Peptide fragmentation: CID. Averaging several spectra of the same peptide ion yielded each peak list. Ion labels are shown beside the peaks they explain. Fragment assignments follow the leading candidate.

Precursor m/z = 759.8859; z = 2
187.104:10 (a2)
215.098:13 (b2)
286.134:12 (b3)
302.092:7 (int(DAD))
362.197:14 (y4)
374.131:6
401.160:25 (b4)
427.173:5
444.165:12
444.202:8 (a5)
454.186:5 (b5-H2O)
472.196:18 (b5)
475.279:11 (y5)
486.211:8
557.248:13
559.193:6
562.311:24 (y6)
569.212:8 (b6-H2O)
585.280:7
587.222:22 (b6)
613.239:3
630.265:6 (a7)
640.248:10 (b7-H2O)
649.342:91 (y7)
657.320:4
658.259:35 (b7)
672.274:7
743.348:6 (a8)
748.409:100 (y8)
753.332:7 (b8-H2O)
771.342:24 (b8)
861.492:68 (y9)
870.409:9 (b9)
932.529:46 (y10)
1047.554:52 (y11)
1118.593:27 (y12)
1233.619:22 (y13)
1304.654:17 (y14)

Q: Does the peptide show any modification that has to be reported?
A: None to report.

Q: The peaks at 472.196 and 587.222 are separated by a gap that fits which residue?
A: A difference of 115.026 is observed; it matches aspartate (D), residue mass 115.027.

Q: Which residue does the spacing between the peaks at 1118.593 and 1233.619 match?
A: The gap equals 115.026 and corresponds to aspartate (D), which has a residue mass of 115.027.

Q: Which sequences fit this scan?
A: DVADADALVSSLGSAK, probability 99%